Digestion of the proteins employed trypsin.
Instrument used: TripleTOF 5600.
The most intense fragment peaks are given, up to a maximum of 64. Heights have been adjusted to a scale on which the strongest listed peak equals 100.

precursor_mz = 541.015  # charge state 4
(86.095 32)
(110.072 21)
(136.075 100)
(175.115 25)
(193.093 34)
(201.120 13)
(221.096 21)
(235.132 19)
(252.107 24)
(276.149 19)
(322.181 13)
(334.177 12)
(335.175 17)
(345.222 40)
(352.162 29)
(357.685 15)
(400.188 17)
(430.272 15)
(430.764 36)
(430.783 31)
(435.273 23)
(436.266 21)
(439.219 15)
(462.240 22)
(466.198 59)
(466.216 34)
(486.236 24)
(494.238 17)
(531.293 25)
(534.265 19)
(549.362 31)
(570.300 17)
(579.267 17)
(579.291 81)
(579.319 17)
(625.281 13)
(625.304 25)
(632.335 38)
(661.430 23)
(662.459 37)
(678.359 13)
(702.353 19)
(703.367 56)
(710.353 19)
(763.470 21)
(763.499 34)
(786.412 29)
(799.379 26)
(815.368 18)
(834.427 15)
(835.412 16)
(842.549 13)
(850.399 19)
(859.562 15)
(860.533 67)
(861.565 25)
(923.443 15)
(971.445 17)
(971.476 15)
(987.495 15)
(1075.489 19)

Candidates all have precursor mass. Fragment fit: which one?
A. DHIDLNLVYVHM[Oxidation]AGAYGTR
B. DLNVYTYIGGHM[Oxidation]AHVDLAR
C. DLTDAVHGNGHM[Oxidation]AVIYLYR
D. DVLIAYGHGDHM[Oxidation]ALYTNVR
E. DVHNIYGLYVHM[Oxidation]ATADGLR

It is E, DVHNIYGLYVHM[Oxidation]ATADGLR.

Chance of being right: 0.99
Peak assignments: imm. L/I = 86.095 | imm. H = 110.072 | imm. Y = 136.075 | internal IYG = 334.177 | y3 = 345.222 | b3 = 352.162 | b7^2 = 400.188 | y9-CH4SO^2 = 462.240 | b4 = 466.198 | y9^2 = 494.238 | y5 = 531.293 | b5 = 579.291 | b17^3 = 625.281 | y11^2 = 625.304 | y6 = 632.335 | y13-CH4SO^2 = 678.359 | y7 = 703.367 | y13^2 = 710.353 | y8-CH4SO = 786.412 | b7 = 799.379 | y8 = 850.399